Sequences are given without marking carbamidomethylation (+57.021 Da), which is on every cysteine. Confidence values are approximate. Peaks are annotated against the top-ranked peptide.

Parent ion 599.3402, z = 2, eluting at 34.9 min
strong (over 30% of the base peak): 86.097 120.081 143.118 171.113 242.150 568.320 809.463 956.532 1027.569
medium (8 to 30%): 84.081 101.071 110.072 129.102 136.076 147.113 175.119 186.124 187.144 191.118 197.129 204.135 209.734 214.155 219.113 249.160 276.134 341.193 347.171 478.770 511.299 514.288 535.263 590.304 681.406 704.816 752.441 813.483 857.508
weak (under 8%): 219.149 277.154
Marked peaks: 147.113 is y1, 204.135 is y2, 341.193 is y3, 511.299 is y5, 568.320 is y6, 681.406 is y7, 752.441 is y8, 809.463 is y9, 956.532 is y10, 478.770 is y10(2+), 1027.569 is y11, 514.288 is y11(2+), 171.113 is b2, 242.150 is b3, 129.102 is y1-H2O, 186.124 is y2-H2O, 143.118 is a2, 214.155 is a3, 191.118 is internal AF-CO, 219.113 is internal AF, 276.134 is internal AFG, 347.171 is internal AFGA, 84.081 is imm K-NH3, 86.097 is imm L/I, 110.072 is imm H, 120.081 is imm F
Interpretation: AVAFGALGGLHGK
Match probability: 99%
Molecular formula: C55H88N16O14
Theoretical neutral mass: 1196.6666 Da
Observed mass: 1196.666 Da
Residues the ladder does not order: A1-V2, G9-L10

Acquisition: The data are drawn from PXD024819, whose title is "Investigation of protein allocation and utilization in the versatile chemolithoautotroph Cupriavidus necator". The biological source of the sample is Cupriavidus necator H16. Sample conditions: strain: H16 (DSM 428); genome: GCA_000009285.2; material: whole cells; setting: chemostat steady state; medium: minimal medium, ammonium limitation (fructose carbon source); dilution rate: 0.25 per hour. Proteins were digested with trypsin. Instrument: Q Exactive HF, HCD.